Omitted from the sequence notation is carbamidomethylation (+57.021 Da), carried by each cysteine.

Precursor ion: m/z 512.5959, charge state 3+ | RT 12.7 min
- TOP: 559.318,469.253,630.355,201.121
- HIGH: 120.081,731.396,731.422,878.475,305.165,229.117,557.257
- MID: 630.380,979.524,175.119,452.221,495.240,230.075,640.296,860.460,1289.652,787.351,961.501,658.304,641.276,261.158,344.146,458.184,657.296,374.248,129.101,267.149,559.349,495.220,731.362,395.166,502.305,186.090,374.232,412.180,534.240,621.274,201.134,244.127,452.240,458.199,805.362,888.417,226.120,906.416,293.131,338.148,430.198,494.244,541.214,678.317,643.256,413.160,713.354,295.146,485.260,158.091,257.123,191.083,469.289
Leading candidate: DLDNVTFTAGQLNK, secure
PTMs: none; Chemical formula: C66H106N18O24; Monoisotopic mass: 1534.7627 Da; Precursor error: +2.0 ppm; Matched intensity: 55%; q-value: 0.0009; Neutral mass: 1534.766 Da; Order not fixed by the main ion series: D1-L2, Q11-L12, N13-K14
Matched peaks: 261.158: y2, 502.305: y4, 559.318: y5, 630.355: y6, 731.396: y7, 878.475: y8, 979.524: y9, 229.117: b2, 344.146: b3, 458.184: b4, 557.257: b5, 658.304: b6, 805.362: b7, 906.416: b8, 129.101: y1-H2O, 244.127: y2-NH3, 860.460: y8-H2O, 961.501: y9-H2O, 1289.652: y12-H2O, 640.296: b6-H2O, 641.276: b6-NH3, 787.351: b7-H2O, 888.417: b8-H2O, 201.121: a2, 230.075: internal DN, 257.123: internal AGQ, 120.081: Imm-F

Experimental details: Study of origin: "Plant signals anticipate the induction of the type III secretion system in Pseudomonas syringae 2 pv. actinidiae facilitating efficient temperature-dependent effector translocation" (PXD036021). The biological material was derived from Pseudomonas syringae. Secretome of Pseudomonas syringae pv. actinidiae biovar 3 was compared after 24 h in hrp-inducing minimal medium with or without kiwifruit or tomato leaf extract. The study asks how plant signals and temperature affect type III secretion and protein secretion. Proteins were proteolysed with trypsin. Instrument: TripleTOF 5600.